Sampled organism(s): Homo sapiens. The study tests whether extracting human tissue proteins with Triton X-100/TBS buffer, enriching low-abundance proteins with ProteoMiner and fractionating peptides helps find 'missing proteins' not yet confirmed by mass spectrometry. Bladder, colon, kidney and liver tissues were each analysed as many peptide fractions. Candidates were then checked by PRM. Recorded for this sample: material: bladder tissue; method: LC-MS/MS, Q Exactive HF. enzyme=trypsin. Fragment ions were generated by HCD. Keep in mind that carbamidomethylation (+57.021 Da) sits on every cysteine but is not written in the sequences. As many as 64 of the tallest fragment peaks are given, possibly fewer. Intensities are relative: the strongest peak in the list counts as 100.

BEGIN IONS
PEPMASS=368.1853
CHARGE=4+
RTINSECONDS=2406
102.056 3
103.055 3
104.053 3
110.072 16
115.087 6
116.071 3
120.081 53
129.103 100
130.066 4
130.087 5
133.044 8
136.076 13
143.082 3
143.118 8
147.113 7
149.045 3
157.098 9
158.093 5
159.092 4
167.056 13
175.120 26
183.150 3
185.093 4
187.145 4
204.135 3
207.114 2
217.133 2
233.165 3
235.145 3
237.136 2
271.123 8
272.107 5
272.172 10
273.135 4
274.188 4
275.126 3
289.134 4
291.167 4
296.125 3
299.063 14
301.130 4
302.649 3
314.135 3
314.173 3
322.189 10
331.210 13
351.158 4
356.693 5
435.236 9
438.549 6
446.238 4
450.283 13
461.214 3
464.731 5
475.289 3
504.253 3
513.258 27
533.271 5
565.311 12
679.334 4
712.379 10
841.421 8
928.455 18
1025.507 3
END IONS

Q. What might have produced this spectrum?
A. {"GVCKPSEFDKFR": 0.99}

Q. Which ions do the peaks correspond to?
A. 129.103 -> a2 | 120.081 -> immonium F | 513.258 -> y8++ | 175.120 -> y1 | 928.455 -> y7 | 450.283 -> y3 | 565.311 -> y4 | 322.189 -> y2 | 712.379 -> y5 | 157.098 -> b2 | 841.421 -> y6 | 133.044 -> immonium C(cam) | 438.549 -> y10+++ | 464.731 -> y7++ | 158.093 -> y1-NH3 | 356.693 -> y5++ | 289.134 -> a3 | 185.093 -> internal PS | 314.135 -> internal PSE | 504.253 -> y8-H2O++ | 1025.507 -> y8 | 296.125 -> internal PSE-H2O | 102.056 -> immonium E | 217.133 -> y3-NH3++

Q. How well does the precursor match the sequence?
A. Error -0.8 ppm vs. calculated m/z 368.1856.

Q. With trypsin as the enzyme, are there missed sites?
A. Uncut after K10; total 1.